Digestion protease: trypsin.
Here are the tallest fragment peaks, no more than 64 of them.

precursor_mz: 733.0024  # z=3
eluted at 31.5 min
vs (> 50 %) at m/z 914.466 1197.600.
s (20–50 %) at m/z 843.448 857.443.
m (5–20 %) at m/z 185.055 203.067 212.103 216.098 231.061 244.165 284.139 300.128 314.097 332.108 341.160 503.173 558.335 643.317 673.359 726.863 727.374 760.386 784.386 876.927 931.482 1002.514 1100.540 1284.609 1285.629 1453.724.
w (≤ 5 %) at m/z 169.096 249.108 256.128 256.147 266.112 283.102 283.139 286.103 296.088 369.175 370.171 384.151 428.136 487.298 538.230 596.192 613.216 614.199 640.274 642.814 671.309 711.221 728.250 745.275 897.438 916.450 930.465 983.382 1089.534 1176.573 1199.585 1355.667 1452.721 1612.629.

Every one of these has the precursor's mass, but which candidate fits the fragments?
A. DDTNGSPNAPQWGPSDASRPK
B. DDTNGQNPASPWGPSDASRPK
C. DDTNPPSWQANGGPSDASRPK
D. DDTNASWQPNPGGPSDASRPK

DDTNGQNPASPWGPSDASRPK (B). Matched b and y ions by option: 11 for A, 17 for B, 11 for C and 9 for D.

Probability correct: 0.99
Explained peaks:
y2	244.165
y4	487.298
y5	558.335
y6	673.359
y7	760.386
y8	857.443
y9	914.466
y10	1100.540
y11	1197.600
y12 2+	642.814
y13	1355.667
y14	1452.721
y14 2+	726.863
b2	231.061
b3	332.108
b5	503.173
b7	745.275
y9-NH3	897.438
b3-H2O	314.097
b4-H2O	428.136
b6-H2O	613.216
b6-NH3	614.199
b7-NH3	728.250
a2	203.067
internal-PA	169.096
internal-NP	212.103
internal-TN	216.098
internal-PAS	256.128
internal-NPA	283.139
internal-PW	284.139
internal-NGQ	300.128
internal-PWG	341.160
internal-NPAS	370.171
internal-PWGPSD	640.274